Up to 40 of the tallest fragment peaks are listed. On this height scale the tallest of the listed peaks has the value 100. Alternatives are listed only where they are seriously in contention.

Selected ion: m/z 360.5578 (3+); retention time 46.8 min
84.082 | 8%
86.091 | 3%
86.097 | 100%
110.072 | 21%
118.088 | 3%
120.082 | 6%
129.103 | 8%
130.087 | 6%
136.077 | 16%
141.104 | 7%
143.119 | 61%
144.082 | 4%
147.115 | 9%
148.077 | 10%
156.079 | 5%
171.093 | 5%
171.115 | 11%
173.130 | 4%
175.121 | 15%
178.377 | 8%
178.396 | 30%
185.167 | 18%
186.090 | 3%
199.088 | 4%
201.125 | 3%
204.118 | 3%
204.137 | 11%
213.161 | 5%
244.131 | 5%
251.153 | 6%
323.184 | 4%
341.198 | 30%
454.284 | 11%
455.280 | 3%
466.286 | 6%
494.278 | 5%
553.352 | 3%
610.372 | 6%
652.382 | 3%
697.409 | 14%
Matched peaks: {"y1": 147.115, "y2": 341.198, "y3": 454.284, "y4": 553.352, "y5": 610.372, "y6": 697.409, "y8++": 455.280, "b2": 171.115, "y1-H2O": 129.103, "y1-NH3": 130.087, "y2-H2O": 323.184, "a2": 143.119, "int. LS-CO": 173.130, "int. LV-CO": 185.167, "int. LS": 201.125, "int. LV": 213.161, "int. SGV": 244.131, "Imm-K-NH3": 84.082, "Imm-L/I": 86.097, "Imm-H": 110.072}
Best candidate: GLVLSGVLH[Carbamidomethyl]K - 0.75 / none of these - 0.25
Precursor neutral mass: 1078.652 Da

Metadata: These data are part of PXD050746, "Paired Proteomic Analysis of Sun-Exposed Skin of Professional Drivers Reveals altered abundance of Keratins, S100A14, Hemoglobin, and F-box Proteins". The origin of the sample is Homo sapiens. Recorded for this sample: material: facial skin (microdermabrasion sample). Peptides were generated by digestion with trypsin. Acquisition: HCD on Orbitrap Fusion Lumos.